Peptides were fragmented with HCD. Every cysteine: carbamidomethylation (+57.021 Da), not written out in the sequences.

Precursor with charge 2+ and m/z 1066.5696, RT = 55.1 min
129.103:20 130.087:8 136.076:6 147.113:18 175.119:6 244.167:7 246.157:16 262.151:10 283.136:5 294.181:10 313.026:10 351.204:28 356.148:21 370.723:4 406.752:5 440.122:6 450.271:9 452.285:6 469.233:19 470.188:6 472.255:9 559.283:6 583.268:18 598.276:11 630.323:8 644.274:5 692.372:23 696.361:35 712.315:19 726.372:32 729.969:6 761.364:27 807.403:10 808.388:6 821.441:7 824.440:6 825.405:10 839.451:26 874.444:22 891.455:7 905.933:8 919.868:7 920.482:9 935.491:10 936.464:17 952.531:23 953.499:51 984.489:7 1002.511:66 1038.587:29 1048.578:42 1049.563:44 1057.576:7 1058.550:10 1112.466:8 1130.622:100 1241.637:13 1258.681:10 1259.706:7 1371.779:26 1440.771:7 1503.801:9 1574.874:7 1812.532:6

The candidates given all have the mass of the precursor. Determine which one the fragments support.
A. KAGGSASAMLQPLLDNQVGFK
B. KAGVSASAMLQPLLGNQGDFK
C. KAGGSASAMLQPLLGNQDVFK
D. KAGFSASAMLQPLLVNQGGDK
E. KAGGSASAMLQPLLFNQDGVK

Option: A; peptide: KAGGSASAMLQPLLDNQVGFK.

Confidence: 90%
Marked peaks:
- y10, 1130.622
- b11, 1002.511
- y3, 351.204
- b9, 761.364
- y12, 1371.779
- y6, 692.372
- b10, 874.444
- y1-H2O, 129.103
- y1, 147.113
- y11-NH3, 1241.637
- y7, 807.403
- y11, 1258.681
- y2, 294.181
- y8, 920.482
- b6, 472.255
- y4, 450.271
- b8, 630.323
- y1-NH3, 130.087
- b18 2+, 891.455
- b15, 1440.771
- parent-H2O 2+, 1057.576
- b11-H2O, 984.489
- internal-LQPL, 452.285
- b7, 559.283